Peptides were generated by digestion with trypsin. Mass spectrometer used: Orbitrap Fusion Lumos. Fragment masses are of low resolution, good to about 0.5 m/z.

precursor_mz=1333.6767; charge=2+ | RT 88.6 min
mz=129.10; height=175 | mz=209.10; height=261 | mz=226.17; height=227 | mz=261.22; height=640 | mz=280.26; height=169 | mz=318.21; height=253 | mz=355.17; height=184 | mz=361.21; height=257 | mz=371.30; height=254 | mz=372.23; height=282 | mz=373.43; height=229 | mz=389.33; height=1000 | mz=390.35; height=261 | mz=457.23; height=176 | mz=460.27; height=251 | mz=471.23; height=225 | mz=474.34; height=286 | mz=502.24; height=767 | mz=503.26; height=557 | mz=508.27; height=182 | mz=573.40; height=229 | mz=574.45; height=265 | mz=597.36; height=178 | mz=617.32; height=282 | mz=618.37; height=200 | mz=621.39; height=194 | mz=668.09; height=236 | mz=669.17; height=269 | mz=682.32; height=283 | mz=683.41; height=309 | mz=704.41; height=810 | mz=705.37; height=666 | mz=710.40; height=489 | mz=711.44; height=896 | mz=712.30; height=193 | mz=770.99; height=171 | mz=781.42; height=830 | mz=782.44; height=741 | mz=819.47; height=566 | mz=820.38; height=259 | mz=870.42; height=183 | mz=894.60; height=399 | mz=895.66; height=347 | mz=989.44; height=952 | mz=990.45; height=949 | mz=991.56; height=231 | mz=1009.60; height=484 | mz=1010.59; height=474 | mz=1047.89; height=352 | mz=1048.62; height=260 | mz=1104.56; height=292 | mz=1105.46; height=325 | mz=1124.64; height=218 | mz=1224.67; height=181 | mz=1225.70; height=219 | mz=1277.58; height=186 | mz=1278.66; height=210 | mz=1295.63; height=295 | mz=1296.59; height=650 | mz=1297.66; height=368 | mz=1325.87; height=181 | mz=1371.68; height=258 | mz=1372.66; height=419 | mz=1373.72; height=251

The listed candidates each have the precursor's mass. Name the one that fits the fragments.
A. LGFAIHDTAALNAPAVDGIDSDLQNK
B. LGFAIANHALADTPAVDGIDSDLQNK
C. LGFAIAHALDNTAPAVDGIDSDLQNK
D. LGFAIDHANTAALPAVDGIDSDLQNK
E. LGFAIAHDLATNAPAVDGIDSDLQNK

C

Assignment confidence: near certain, 99%
Interpreted peaks: y2 at 261.22, y5 at 617.32, y6 at 704.41, y7 at 819.47, y9 at 989.44, y10 at 1104.56, y13 at 1371.68, y20 2+ at 1047.89, b3 at 318.21, b6 at 573.40, b7 at 710.40, b8 at 781.42, b9 at 894.60, b10 at 1009.60, b12 at 1224.67, b13 at 1295.63, y1-H2O at 129.10, b13-NH3 at 1278.66, a4 at 361.21, a5 at 474.34, a7 at 682.32, b4-H2O or y3-H2O at 371.30, y3-NH3 or b4-NH3 at 372.23, y3 or b4 at 389.33, y4 or b5 at 502.24, b13-H2O or y25 2+ at 1277.58, y7 isotope at 820.38